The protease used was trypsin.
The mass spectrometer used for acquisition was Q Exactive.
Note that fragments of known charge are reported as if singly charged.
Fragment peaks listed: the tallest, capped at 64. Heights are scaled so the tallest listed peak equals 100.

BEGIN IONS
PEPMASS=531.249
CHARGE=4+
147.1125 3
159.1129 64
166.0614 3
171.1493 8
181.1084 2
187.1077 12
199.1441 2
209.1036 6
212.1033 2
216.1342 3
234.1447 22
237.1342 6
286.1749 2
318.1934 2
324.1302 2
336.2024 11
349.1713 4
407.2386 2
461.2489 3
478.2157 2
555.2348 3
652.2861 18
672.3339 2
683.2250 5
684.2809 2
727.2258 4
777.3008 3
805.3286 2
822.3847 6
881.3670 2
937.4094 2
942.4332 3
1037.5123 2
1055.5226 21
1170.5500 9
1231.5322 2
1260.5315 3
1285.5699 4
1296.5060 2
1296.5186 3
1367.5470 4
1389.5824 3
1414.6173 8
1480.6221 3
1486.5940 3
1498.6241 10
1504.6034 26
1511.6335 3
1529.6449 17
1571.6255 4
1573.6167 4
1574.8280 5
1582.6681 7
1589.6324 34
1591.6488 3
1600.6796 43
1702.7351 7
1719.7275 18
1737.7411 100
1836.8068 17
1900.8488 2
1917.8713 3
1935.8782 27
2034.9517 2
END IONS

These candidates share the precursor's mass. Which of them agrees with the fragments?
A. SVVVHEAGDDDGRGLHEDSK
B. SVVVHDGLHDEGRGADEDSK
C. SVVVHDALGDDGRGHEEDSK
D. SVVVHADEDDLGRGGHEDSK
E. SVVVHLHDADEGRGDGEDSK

SVVVHADEDDLGRGGHEDSK, candidate D.

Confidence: 99%
Peak annotations: y16 = 1737.7411, a2 = 159.1129, y15 = 1600.6796, y18 = 1935.8782, y2 = 234.1447, y10 = 1055.5226, y16-H2O = 1719.7275, y14 = 1529.6449, y17 = 1836.8068, b2 = 187.1077, internal VVH = 336.2024, y11 = 1170.5500, y13 = 1414.6173, internal VV-CO = 171.1493, y15-H2O = 1582.6681, internal HA = 209.1036, internal VH = 237.1342, y3 = 349.1713, y12 = 1285.5699, y2-H2O = 216.1342, y1 = 147.1125, y18-H2O = 1917.8713, y14-H2O = 1511.6335, y9 = 942.4332, internal VV = 199.1441, internal HA-CO = 181.1084, b3 = 286.1749, y4 = 478.2157, y10-H2O = 1037.5123, internal VVHA = 407.2386, y19 = 2034.9517, internal HAD = 324.1302